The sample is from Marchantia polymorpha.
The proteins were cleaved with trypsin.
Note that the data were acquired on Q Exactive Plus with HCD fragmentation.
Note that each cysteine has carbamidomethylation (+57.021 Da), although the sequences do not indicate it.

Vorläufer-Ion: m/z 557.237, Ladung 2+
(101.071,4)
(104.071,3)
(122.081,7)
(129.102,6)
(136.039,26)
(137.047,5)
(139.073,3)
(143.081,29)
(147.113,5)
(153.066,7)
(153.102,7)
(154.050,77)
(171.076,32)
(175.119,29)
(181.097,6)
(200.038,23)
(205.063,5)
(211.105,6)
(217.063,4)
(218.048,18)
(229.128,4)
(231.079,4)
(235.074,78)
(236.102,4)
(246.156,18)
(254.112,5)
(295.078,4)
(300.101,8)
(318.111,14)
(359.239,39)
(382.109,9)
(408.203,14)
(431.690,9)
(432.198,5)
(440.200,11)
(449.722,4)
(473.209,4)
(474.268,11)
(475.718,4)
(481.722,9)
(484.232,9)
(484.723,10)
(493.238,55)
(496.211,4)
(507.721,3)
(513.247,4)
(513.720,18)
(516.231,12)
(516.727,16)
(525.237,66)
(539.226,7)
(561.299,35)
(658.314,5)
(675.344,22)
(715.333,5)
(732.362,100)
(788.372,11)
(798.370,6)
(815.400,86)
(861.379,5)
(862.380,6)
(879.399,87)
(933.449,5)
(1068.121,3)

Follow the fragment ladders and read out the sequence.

With m/z 557.237 and charge 2+, the precursor has a neutral mass of 1112.459 Da.

In the y series, reading runs from the C-terminus and begins at water plus a proton (19.018):
y1 175.119: +156.101 = R
y2 246.156: +71.037 = A
y3 359.239: +113.083 = L/I
y4 474.268: +115.029 = D
y5 561.299: +87.031 = S
y6 675.344: +114.045 = N
y7 732.362: +57.018 = G
y8 879.399: +147.037 = M(+15.99)
Last y -> MH+ (whole peptide): 234.07 = a gap (could be M(+15.99) + S, in either order)

b ions in order from the N-terminus, measured from a proton (1.007):
b2 235.074: +234.067 = a gap (could be M(+15.99) + S, in either order)
b3 382.109: +147.035 = M(+15.99)

These singly charged ions give only part of the sequence: [234.067]M[+15.9949]GNSDLAR. Read L as L or I.

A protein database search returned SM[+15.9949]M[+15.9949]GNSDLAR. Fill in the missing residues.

234.067: SM[+15.9949], 234.067 by calculation
The peptide's calculated mass is 1112.459 Da.

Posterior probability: 99%
Peak labels: 732.362 -> y7 | 879.399 -> y8 | 815.400 -> y8-CH4SO | 235.074 -> b2 | 525.237 -> precursor-CH4SO 2+ | 359.239 -> y3 | 561.299 -> y5 | 171.076 -> b2-CH4SO | 175.119 -> y1 | 675.344 -> y6 | 246.156 -> y2 | 513.720 -> y9 2+ | 318.111 -> b3-CH4SO | 408.203 -> y8-CH4SO 2+ | 440.200 -> y8 2+ | 474.268 -> y4 | 382.109 -> b3 | 481.722 -> y9-CH4SO 2+ | 431.690 -> y8-NH3 2+ | 715.333 -> y7-NH3 | 205.063 -> internal M[+15.9949]G | 658.314 -> y6-NH3 | 861.379 -> y8-H2O | 229.128 -> y2-NH3 | 217.063 -> b2-H2O | 295.078 -> internal M[+15.9949]M[+15.9949]